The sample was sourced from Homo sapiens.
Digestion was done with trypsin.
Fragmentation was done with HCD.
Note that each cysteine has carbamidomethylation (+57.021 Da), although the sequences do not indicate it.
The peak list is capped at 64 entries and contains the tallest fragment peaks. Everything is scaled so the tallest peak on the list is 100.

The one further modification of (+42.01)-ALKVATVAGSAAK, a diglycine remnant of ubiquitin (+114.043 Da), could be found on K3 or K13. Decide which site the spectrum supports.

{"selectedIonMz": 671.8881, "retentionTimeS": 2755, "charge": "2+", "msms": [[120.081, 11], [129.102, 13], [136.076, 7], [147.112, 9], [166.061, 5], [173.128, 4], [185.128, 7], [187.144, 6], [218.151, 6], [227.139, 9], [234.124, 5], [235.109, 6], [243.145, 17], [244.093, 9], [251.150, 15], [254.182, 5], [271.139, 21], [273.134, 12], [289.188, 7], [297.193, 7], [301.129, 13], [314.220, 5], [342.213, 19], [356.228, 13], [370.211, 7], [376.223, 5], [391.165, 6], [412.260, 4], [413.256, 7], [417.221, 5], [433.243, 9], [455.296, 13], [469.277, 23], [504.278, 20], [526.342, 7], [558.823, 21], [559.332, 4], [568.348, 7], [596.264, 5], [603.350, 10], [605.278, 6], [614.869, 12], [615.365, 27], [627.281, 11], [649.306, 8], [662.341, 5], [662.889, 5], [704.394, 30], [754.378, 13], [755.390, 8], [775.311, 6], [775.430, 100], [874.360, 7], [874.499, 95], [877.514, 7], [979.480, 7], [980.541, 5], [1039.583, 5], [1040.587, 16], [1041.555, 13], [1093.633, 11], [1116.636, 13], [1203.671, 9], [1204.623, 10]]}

Putting the modification on K3 matches y8 at 704.394, y9 at 775.430 and y10 at 874.499; putting it on K13 does not. The modification resides on K3; written in full, (+42.01)-ALK(+114.04)VATVAGSAAK.

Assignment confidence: 99%
Ion assignments:
- 775.430: y9
- 874.499: y10
- 704.394: y8
- 615.365: y12^2+
- 469.277: b3
- 558.823: y11^2+
- 504.278: y6
- 342.213: int(K(+114.04)V)
- 356.228: int(LK(+114.04))
- 129.102: y1-H2O
- 1116.636: y11
- 455.296: int(LK(+114.04)V)
- 603.350: y7
- 147.112: y1
- 433.243: y5
- 227.139: b2
- 568.348: b4
- 413.256: int(K(+114.04)VA)
- 289.188: y3
- 526.342: int(LK(+114.04)VA)
- 218.151: y2
- 314.220: int(K(+114.04)V-CO)
- 662.889: precursor-H2O^2+
- 376.223: y4
- 559.332: y11^2+ isotope